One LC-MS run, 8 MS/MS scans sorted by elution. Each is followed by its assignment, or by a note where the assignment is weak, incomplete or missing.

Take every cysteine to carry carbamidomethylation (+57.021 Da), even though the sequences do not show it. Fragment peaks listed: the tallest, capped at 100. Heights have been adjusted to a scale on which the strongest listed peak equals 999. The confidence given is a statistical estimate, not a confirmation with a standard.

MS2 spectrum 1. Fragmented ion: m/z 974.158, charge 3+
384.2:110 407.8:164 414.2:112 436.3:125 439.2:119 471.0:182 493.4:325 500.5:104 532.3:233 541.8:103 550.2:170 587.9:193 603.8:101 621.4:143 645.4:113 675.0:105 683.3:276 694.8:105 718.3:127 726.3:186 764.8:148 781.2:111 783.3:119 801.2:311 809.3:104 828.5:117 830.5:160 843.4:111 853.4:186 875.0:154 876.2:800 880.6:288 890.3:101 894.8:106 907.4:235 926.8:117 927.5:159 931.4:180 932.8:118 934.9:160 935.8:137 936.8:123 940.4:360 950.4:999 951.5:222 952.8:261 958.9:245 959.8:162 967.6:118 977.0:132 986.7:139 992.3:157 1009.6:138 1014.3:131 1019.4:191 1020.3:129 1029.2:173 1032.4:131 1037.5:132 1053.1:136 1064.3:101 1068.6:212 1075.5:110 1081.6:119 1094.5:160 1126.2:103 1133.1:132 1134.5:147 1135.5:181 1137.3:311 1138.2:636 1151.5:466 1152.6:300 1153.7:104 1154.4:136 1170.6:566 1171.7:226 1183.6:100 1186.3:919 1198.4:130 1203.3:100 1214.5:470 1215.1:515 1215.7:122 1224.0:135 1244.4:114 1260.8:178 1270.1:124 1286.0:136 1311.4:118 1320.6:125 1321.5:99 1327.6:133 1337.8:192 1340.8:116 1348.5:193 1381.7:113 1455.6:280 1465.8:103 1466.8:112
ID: GPAGPIGPP[Oxidation]GPAGQP[Oxidation]GDKGEGGSPGLP[Oxidation]GIAGPR
Confidence in the match: 40%
Other candidates: GPAGPIGPPGP[Oxidation]AGQP[Oxidation]GDKGEGGSPGLP[Oxidation]GIAGPR 25%
Peaks accounted for (best match): 950.4 [y10]; 1186.3 [y26 2+]; 876.2 [y19 2+]; 1170.6 [b14]; 1215.1 [y27 2+]; 1151.5 [y13]; 940.4 [y20 2+]; 493.4 [b12 2+ or b6]; 1137.3 [y25 2+]; 1152.6 [y13 isotope]; 1455.6 [b17]; 683.3 [y7]; 1171.7 [b14 isotope]; 951.5 [y10 isotope]; 853.4 [y9]; 550.2 [b7]; 1094.5 [y12]; 1134.5 [y13-NH3]; 1037.5 [y11]; 1320.6 [y15-NH3]; 1466.8 [y16 isotope]; 1465.8 [y16]; 1321.5 [y15-NH3 isotope]

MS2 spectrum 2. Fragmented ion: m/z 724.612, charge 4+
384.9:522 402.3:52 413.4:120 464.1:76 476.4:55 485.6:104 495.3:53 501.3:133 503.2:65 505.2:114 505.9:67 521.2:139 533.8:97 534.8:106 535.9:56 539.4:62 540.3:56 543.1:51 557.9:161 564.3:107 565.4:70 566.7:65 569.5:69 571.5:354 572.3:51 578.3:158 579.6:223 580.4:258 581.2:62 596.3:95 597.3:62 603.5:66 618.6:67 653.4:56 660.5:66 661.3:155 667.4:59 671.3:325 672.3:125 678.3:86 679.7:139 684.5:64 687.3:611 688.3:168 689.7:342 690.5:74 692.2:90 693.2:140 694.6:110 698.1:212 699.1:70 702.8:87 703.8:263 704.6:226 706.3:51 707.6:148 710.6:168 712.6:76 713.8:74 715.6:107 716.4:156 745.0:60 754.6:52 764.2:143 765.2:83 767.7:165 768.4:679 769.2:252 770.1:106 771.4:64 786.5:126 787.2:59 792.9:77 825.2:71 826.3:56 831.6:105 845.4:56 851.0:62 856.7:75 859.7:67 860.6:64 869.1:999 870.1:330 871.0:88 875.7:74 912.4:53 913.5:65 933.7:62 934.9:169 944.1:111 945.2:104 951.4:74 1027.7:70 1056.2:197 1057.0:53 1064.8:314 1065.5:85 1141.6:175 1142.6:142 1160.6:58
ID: GLTGPIGPP[Oxidation]GPAGAP[Oxidation]GDKGEAGPSGPP[Oxidation]GPTGAR
Confidence in the match: 35%
Other candidates: none
Peaks accounted for: 869.1 [y19 2+]; 768.4 [y8]; 384.9 [y8 2+]; 671.3 [y7]; 1064.8 [b25 2+]; 769.2 [y8 isotope]; 1141.6 [b14-H2O or y26-H2O 2+]; 578.3 [b7-H2O]; 693.2 [b8]; 521.2 [b6-H2O]; 501.3 [y5]; 672.3 [y7 isotope]; 944.1 [b22 2+]; 533.8 [y12 2+]; 596.3 [b7]; 539.4 [b6]; 912.4 [y10]

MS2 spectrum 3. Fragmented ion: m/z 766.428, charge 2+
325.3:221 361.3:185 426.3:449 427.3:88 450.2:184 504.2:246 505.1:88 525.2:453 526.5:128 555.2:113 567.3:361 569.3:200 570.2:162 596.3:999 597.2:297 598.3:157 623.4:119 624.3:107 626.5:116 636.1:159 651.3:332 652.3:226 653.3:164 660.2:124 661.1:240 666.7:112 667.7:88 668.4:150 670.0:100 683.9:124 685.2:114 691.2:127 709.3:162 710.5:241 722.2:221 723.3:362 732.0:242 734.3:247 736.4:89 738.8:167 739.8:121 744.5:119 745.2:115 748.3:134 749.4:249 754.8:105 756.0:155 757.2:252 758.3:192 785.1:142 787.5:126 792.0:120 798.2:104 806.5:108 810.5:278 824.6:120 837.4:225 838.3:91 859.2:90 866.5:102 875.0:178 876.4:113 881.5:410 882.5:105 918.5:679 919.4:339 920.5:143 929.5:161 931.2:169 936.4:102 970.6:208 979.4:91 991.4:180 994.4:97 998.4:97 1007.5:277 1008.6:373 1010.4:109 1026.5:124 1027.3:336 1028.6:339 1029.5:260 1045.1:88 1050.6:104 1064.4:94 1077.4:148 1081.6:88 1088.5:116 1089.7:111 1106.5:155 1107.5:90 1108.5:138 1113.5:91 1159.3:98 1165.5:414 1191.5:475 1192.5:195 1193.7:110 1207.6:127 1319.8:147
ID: VIQYFATIAVTGDK[Label:13C(6)]
Confidence in the match: 99%
Other candidates: none
Peaks accounted for: 596.3 [y6]; 918.5 [b8-H2O]; 1191.5 [y11]; 525.2 [y5]; 426.3 [y4]; 881.5 [y9]; 1028.6 [y10]; 919.4 [b8-H2O isotope]; 651.3 [b5]; 597.2 [y6 isotope]; 810.5 [y8]; 1007.5 [b9]; 1029.5 [y10 isotope]; 504.2 [b4]; 722.2 [b6]; 1192.5 [y11 isotope]; 1106.5 [b10]; 1319.8 [y12]; 1207.6 [b11]; 1088.5 [b10-H2O]; 882.5 [y9 isotope]; 936.4 [b8]; 1107.5 [b10 isotope]; 427.3 [y4 isotope]; 505.1 [b4 isotope]

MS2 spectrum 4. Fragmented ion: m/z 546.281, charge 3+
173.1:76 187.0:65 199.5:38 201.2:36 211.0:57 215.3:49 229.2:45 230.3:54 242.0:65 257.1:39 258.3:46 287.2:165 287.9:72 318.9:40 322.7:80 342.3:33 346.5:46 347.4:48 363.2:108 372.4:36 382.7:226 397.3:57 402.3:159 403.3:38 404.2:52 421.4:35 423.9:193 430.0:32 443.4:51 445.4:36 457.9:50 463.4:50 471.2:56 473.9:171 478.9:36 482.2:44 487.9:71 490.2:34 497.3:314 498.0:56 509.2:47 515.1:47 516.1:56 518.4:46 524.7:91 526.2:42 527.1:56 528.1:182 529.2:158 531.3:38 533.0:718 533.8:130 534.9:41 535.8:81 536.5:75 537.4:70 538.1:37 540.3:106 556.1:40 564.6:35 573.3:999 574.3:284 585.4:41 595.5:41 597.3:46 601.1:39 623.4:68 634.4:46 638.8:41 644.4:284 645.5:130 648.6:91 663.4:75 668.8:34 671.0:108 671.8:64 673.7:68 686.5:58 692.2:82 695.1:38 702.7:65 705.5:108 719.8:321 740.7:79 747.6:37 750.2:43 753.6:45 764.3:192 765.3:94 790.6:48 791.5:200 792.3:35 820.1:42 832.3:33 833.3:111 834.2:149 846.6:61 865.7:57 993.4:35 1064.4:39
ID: not identified

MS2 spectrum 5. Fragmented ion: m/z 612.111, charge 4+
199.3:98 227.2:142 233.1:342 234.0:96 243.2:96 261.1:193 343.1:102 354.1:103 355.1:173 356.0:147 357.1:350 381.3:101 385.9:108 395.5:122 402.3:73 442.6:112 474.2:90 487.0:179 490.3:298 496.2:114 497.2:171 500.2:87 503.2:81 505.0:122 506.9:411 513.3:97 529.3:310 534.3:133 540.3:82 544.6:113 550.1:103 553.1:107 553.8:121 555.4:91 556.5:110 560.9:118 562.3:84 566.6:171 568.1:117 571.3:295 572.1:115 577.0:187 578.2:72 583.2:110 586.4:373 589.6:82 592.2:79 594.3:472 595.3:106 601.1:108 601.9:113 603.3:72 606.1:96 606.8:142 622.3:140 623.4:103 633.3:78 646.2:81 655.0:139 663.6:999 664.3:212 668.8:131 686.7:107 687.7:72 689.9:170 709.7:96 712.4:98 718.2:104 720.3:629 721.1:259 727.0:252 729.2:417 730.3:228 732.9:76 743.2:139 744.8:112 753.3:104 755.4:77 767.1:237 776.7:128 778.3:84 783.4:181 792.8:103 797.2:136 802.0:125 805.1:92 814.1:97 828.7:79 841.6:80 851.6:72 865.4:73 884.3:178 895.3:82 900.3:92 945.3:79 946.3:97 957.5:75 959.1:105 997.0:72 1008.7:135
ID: FLEQQNK[Label:13C(6)]ILLAELEQLK[Label:13C(6)]GQGK[Label:13C(6)]
Confidence in the match: 99%
Other candidates: none
Peaks accounted for: 663.6 [y12 2+]; 720.3 [y13 2+]; 729.2 [y19 3+]; 506.9 [y9 2+]; 233.1 [a2]; 529.3 [y5]; 571.3 [y10 2+]; 261.1 [b2]; 606.8 [y11 2+]; 776.7 [y14 2+]; 959.1 [b16 2+]; 243.2 [b2-H2O]; 646.2 [b5]

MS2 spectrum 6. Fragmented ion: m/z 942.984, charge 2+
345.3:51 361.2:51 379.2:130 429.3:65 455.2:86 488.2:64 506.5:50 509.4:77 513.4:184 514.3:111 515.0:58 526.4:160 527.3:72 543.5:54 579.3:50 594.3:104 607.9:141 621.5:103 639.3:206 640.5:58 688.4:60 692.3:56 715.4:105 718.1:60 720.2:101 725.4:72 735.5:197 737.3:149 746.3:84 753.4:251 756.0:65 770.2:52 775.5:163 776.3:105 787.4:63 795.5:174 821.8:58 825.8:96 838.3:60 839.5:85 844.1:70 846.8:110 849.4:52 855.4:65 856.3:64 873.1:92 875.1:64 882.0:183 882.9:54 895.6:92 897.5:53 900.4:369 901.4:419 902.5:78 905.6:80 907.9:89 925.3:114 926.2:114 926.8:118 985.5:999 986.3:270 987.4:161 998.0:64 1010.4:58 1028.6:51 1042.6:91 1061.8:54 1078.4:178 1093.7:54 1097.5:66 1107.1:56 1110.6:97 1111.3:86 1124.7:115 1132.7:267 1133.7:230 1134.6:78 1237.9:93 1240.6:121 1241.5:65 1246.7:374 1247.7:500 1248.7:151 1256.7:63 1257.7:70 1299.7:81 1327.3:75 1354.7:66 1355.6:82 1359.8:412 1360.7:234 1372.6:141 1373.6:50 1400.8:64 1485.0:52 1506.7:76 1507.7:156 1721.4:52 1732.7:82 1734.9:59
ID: YSQFINFPIYVWSSK[Label:13C(6)]
Confidence in the match: 99%
Other candidates: none
Peaks accounted for: 985.5 [y8]; 1359.8 [y11]; 1246.7 [y10]; 900.4 [b7]; 986.3 [y8 isotope]; 1132.7 [y9]; 753.4 [b6]; 1360.7 [y11 isotope]; 1133.7 [y9 isotope]; 639.3 [b5]; 735.5 [b6-H2O]; 513.4 [y4]; 775.5 [y6]; 526.4 [b4]; 1372.6 [b11]; 379.2 [b3]; 594.3 [y5-H2O]; 621.5 [b5-H2O]; 1110.6 [b9]; 1355.6 [b11-NH3]; 1732.7 [b14]; 509.4 [b4-NH3]; 527.3 [b4 isotope]; 725.4 [a6]; 1354.7 [b11-H2O]; 1256.7 [b10-NH3]; 640.5 [b5 isotope]; 361.2 [b3-H2O]; 1373.6 [b11 isotope]

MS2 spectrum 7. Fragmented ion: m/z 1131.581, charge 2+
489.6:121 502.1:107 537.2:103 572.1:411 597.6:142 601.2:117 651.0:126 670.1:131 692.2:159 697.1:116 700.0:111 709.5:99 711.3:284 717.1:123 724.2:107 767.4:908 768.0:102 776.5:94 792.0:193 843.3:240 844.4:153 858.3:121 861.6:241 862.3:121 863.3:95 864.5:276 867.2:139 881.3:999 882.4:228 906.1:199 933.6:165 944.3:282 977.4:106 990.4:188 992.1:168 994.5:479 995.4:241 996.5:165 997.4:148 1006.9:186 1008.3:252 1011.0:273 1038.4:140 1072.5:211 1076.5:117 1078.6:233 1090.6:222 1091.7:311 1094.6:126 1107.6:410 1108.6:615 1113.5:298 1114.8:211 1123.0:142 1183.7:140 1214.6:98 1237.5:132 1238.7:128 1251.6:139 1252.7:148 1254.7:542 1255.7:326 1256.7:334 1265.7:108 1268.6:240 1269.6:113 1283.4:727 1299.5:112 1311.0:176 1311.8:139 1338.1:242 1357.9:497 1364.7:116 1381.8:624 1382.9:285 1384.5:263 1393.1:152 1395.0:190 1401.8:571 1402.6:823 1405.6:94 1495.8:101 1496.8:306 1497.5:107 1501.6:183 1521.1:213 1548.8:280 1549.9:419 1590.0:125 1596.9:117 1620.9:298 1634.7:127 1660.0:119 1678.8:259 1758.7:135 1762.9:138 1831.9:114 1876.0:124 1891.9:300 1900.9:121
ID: AVANETGAFFFLINGPEIMSK[Label:13C(6)]
Confidence in the match: 90%
Other candidates: none
Peaks accounted for: 881.3 [y8]; 767.4 [y7]; 1381.8 [b13]; 1401.8 [y12]; 1254.7 [y11]; 994.5 [y9]; 1107.6 [y10]; 1255.7 [y11 isotope]; 1891.9 [b18]; 1382.9 [b13 isotope]; 1548.8 [y13]; 1011.0 [y18 2+]; 861.6 [b9]; 995.4 [y9 isotope]; 1268.6 [b12]; 843.3 [b9-H2O]; 882.4 [y8 isotope]; 1090.6 [y10-NH3]; 1251.6 [b12-NH3]; 1364.7 [b13-NH3]; 1269.6 [b12 isotope]; 1495.8 [b14]

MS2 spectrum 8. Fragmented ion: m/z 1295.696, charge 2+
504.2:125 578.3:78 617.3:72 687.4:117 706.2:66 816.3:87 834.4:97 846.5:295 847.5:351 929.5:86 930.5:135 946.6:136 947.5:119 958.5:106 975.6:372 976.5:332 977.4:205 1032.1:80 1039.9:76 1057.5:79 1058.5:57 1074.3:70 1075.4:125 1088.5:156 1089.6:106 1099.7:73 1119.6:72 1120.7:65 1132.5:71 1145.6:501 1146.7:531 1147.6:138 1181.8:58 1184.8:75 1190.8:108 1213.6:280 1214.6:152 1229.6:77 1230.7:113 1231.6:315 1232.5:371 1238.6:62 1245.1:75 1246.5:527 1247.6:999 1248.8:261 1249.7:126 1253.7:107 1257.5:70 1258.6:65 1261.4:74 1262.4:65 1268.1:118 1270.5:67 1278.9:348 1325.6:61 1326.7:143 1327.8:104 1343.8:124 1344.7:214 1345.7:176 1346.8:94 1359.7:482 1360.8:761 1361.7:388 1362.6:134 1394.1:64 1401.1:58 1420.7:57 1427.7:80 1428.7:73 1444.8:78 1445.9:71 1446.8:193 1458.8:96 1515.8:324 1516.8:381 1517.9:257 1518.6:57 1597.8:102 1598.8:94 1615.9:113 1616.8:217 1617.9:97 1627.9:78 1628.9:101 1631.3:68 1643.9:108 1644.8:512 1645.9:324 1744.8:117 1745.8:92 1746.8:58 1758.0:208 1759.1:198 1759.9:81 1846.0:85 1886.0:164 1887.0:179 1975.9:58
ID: YATQLQQIQ[Deamidated]GVITGLETQLSELR
Confidence in the match: 85%
Other candidates: YATQLQQ[Deamidated]IQGVITGLETQLSELR 5%
Peaks accounted for (best match): 1246.5 [y11]; 1644.8 [y15]; 1145.6 [y10]; 1359.7 [y12]; 1516.8 [y14 isotope]; 975.6 [y8]; 1645.9 [y15 isotope]; 1515.8 [y14]; 1231.6 [b11]; 846.5 [y7]; 1213.6 [b11-H2O]; 1344.7 [b12]; 1758.0 [y16]; 1759.1 [y16 isotope]; 1887.0 [y17 isotope]; 1345.7 [b12 isotope]; 1886.0 [y17]; 1088.5 [y9]; 1326.7 [b12-H2O]; 946.6 [b8]; 504.2 [y4]; 1075.4 [b9]; 1744.8 [b16]; 687.4 [b6-H2O]; 1615.9 [b15]; 958.5 [y8-NH3]; 1089.6 [y9 isotope]; 1327.8 [b12-H2O isotope]; 1597.8 [b15-H2O]; 1458.8 [y13]; 1745.8 [b16 isotope]; 816.3 [b7-NH3]; 929.5 [b8-NH3]; 1846.0 [b17]; 1427.7 [b13-H2O]; 1057.5 [b9-H2O]; 1627.9 [y15-NH3]; 1229.6 [y11-NH3]; 617.3 [y5]; 1132.5 [b10]

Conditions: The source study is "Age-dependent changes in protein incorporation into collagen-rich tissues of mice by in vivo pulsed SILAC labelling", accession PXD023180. The origin of the sample is Mus musculus. Experimental condition: treatment: pulsed SILAC heavy lysine diet. Proteins were proteolysed with trypsin. Fragmentation by CID. Fragment m/z values are accurate only to about 0.5.